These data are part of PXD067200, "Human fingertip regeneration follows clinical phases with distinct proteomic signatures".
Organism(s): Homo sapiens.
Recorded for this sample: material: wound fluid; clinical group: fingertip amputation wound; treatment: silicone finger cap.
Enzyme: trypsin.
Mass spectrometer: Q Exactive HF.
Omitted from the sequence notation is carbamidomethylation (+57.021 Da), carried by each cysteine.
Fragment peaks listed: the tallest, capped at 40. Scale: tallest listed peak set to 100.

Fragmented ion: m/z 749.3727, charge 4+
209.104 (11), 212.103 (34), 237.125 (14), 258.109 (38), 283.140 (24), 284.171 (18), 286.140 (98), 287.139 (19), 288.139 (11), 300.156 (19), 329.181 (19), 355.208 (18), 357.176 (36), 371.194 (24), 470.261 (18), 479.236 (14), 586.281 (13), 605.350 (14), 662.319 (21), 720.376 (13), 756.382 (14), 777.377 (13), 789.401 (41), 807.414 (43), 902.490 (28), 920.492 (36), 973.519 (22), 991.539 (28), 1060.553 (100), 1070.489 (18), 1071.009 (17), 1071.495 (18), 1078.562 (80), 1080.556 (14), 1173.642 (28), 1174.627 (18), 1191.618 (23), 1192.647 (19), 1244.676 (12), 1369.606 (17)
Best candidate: unidentified